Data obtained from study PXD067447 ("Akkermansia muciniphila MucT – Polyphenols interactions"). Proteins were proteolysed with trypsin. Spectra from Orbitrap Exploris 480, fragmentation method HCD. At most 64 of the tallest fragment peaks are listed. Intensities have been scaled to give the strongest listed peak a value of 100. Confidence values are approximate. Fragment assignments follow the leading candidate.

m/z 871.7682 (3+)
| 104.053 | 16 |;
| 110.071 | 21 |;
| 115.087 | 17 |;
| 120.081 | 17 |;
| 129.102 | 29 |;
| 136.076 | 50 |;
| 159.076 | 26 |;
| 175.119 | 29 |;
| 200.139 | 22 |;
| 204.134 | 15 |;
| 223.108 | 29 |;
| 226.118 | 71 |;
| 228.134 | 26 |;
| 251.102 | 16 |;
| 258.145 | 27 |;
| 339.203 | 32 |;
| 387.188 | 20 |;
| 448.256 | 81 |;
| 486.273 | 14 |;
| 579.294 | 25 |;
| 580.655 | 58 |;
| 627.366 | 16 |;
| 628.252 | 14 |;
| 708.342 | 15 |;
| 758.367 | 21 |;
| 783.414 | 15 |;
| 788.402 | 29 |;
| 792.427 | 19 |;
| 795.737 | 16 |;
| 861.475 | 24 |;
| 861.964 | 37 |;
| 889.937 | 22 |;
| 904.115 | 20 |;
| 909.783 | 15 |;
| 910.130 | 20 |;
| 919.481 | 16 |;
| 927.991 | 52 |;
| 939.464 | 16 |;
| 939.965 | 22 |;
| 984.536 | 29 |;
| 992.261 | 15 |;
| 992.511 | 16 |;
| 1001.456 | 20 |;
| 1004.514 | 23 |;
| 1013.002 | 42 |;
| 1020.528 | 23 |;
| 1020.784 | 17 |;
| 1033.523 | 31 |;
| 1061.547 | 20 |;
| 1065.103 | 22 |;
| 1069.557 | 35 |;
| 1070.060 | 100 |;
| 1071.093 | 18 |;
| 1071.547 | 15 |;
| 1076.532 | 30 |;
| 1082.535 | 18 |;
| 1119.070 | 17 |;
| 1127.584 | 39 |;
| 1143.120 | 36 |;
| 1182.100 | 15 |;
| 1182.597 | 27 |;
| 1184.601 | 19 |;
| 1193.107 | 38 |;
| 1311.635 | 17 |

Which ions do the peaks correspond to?
y2 +GK = 204.134, y4 +PF = 448.256, y5 +M = 579.294, y6 +E = 708.342, y9 +FNL = 1082.535, y11 +TQ = 1311.635, y16++ = 889.937, y17++ +V = 939.464, y18++ +F = 1013.002, y21++ +PQL = 1182.100, y21+++ = 788.402, b2 +YS = 251.102, y1-H2O = 129.102, b10-H2O = 1076.532, a2 = 223.108, internal PQL = 339.203, internal PQLF = 486.273, imm. M = 104.053, imm. H = 110.071, imm. F = 120.081, imm. Y = 136.076, y17++ iso1 = 939.965, y21++ iso1 = 1182.597

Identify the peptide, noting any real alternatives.
1) YSPQLFVTASHATQFNLEMPFGK, 0.99
Another precursor seems to contribute: TGVESGNIQDVMDGNLDPFIEAMLRGHKRER, charge 4, m/z 871.93; its peaks: b2 = 159.076, y1 = 175.119, b3 = 258.145, b4 = 387.188, b8 = 758.367, b10 = 1001.456